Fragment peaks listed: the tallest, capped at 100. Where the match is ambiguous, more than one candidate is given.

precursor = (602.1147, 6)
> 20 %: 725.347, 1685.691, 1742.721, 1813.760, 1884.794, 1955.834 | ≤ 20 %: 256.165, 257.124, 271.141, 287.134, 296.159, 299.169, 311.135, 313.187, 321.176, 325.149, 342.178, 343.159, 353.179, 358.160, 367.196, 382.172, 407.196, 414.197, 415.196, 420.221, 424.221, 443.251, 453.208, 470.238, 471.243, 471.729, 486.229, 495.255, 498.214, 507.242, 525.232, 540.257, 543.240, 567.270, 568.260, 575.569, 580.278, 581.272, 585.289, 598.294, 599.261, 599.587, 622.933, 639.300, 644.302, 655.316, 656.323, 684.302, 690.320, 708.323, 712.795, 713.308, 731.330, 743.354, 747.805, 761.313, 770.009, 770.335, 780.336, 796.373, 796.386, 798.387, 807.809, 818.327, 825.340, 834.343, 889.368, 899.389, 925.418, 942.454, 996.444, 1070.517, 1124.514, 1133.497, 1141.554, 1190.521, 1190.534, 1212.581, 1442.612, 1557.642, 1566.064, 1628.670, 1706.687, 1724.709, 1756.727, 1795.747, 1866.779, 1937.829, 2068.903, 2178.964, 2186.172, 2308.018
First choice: IEDLNASAQQAAAQQLAAAGGADHDH[+57.0215]AGHSHGESSK (uncertain, 50%); IEDLNASAQQAAAQQLAAAGGADH[+57.0215]DHAGHSHGESSK (outside chance, 20%); something else (outside chance, 30%)
The doubt is over which residue is modified.
Neutral mass: 3606.645 Da
Annotation, assuming the first: 256.165 is internal-LAA; 257.124 is internal-QQ; 271.141 is internal-QAA; 287.134 is internal-SAQ; 299.169 is internal-LNA; 313.187 is internal-QLA; 321.176 is y3+; 342.178 is internal-QAAA; 343.159 is internal-DLN; 358.160 is b3+; 414.197 is internal-DLNA; 415.196 is internal-SAQQ; 443.251 is a4+; 471.243 is b4+; 507.242 is y5+; 567.270 is b5-H2O+; 568.260 is b5-NH3+; 585.289 is b5+; 639.300 is b6-NH3+; 644.302 is y6+; 656.323 is b6+; 690.320 is y21+++; 712.795 is y13-H2O++; 713.308 is y7-H2O+; 725.347 is b7-H2O+; 731.330 is y7+; 743.354 is b7+; 796.386 is b8-H2O+; 834.343 is y16-H2O++; 925.418 is y9+; 942.454 is b9+; 996.444 is y10+; 1070.517 is b10+; 1124.514 is b11-NH3+; 1141.554 is b11+; 1190.534 is y11+; 1212.581 is b12+; 1442.612 is y13+; 1557.642 is y14+; 1628.670 is y15+; 1685.691 is y16+; 1724.709 is y17-H2O+; 1742.721 is y17+; 1795.747 is y18-H2O+; 1813.760 is y18+; 1866.779 is y19-H2O+; 1884.794 is y19+; 1937.829 is y20-H2O+; 1955.834 is y20+; 2068.903 is y21+; 2178.964 is y22-H2O+; 2308.018 is y23-NH3+

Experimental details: The sample is from Verticillium dahliae JR2. Recorded for this sample: strain: JR2; material: mycelium; medium: simulated xylem medium; time: 2 days; extract: GFP pull-down eluate. Digestion was done with trypsin. Acquired on Q Exactive HF. Multiply charged fragments may be listed at their singly charged m/z, since the data were charge-deconvoluted.